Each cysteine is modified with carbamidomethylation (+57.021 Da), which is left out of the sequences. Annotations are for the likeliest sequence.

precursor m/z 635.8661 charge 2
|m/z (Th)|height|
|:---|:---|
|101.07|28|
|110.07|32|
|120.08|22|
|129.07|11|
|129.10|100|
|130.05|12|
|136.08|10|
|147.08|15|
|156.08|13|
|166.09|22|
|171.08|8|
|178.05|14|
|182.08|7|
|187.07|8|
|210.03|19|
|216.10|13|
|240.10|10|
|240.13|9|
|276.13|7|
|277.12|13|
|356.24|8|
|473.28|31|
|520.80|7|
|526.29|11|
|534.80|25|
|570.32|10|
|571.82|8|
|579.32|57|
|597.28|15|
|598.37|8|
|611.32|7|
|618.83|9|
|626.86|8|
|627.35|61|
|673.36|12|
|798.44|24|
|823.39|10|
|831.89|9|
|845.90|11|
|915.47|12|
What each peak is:
| m/z | ion |
|---|---|
| 473.28 | y4 |
| 673.36 | y6 |
| 571.82 | y10^2+ |
| 356.24 | b3 |
| 598.37 | b5 |
| 798.44 | b7 |
| 534.80 | b9^2+ |
| 570.32 | b10^2+ |
| 526.29 | b9-17^2+ |
| 626.86 | prec-18^2+ |
| 627.35 | prec-17^2+ |
Peptide candidates:
* KARIEAENRAL | 0.99
PTMs: none | Formula: C53H95N19O17 | Intensity explained: 29% | Cleavages seen: 6 of 10 | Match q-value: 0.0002 | Protein: Plectin (PLEC, Q15149) | Organism: Homo sapiens | Observed mass: 1269.718 Da

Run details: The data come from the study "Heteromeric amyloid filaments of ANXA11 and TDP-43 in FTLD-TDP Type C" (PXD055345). Origin (species): Homo sapiens. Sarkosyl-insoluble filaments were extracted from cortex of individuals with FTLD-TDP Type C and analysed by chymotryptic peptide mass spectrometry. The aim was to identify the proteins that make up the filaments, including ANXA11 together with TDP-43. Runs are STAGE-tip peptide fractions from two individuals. The sample: material: prefrontal cortex, sarkosyl-insoluble filament extract; clinical group: FTLD-TDP type C; extract: sarkosyl-insoluble, chymotrypsin digest; fraction: 1. The peptides result from digestion with chymotrypsin. Instrument: Q Exactive Plus (fragmentation by HCD).